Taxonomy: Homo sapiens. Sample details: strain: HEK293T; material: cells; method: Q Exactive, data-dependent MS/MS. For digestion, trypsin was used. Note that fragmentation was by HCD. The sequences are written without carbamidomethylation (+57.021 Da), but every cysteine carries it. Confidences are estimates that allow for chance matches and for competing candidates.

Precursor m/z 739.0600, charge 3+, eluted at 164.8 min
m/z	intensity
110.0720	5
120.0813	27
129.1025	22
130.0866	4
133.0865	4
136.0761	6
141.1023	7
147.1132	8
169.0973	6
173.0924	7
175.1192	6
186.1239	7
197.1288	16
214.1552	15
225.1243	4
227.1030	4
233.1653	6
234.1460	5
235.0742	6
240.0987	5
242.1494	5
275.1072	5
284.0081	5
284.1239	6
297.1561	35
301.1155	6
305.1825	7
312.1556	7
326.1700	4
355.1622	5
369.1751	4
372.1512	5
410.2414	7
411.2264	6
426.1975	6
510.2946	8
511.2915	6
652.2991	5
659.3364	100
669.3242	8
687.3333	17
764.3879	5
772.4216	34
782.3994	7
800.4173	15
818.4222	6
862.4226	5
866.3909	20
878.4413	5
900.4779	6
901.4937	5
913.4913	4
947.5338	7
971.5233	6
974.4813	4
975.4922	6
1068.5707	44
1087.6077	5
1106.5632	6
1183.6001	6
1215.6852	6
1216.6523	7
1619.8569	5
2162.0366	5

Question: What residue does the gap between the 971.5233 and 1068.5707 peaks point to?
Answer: Subtraction gives 97.0474, which matches the residue mass of proline (P) (97.0528).

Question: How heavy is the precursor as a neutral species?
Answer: From (m/z − 1.00728) × 3 we get 2214.158 Da.

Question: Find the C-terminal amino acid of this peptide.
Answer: K, that is, lysine.

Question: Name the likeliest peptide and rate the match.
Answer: QLSTSTSILTDPAQLPEQASK (confidence 90%)

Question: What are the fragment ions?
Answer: 129.1025 -> y1-H2O, 130.0866 -> y1-NH3, 141.1023 -> int(PA-CO), 147.1132 -> y1, 169.0973 -> int(PA), 214.1552 -> a2, 225.1243 -> b2-NH3, 227.1030 -> int(PE), 234.1460 -> y2, 242.1494 -> b2, 284.1239 -> int(DPA), 297.1561 -> int(PAQ), 305.1825 -> y3, 312.1556 -> b3-NH3, 355.1622 -> int(PEQ), 410.2414 -> int(PAQL), 426.1975 -> int(PEQA), 659.3364 -> y6, 687.3333 -> b7-H2O, 772.4216 -> y7, 800.4173 -> b8-H2O, 818.4222 -> b8, 900.4779 -> y8, 913.4913 -> b9-H2O, 971.5233 -> y9, 1068.5707 -> y10, 1183.6001 -> y11

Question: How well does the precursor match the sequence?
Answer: The m/z calculates to 739.0533, so the error is +9.1 ppm.

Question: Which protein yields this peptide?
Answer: MLX-interacting protein (MLXIP, Q9HAP2), residues 887 to 907.

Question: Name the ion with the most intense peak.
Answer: What appears at m/z 659.3364 is y6, namely the last 6 residues (PEQASK), charge 1+.